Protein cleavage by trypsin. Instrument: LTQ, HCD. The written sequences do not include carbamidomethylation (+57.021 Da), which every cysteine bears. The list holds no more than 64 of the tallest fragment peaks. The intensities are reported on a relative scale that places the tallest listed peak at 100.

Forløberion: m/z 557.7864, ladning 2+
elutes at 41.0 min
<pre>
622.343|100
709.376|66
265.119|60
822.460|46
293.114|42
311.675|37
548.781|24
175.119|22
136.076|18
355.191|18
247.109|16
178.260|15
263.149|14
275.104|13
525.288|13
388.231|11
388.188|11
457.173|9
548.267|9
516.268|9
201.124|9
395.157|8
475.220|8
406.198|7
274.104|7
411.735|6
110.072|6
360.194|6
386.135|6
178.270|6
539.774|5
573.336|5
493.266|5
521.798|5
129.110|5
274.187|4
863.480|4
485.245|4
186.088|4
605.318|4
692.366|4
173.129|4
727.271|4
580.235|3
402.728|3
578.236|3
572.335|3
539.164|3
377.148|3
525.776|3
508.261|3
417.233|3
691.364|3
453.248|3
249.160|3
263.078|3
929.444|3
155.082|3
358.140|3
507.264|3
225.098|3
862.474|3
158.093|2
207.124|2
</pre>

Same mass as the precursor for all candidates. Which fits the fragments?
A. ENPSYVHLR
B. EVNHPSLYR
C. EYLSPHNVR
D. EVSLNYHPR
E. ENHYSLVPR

The answer is C. Matched b and y ion counts: 2 for A, 2 for B, 14 for C, 2 for D and 2 for E.

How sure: almost certain
Peak annotations: {"622.343": "y5", "709.376": "y6", "265.119": "a2", "822.460": "y7", "293.114": "b2", "311.675": "y5++", "548.781": "p-H2O++", "175.119": "y1", "136.076": "immonium Y", "355.191": "y6++", "263.149": "y4++", "275.104": "b2-H2O", "525.288": "y4", "388.231": "y3", "388.188": "b3-H2O", "201.124": "internal LS", "475.220": "b4-H2O", "406.198": "b3", "411.735": "y7++", "110.072": "immonium H", "493.266": "y8++", "274.187": "y2", "605.318": "y5-NH3", "173.129": "internal LS-CO", "402.728": "y7-H2O++", "508.261": "y4-NH3", "691.364": "y6-H2O", "158.093": "y1-NH3"}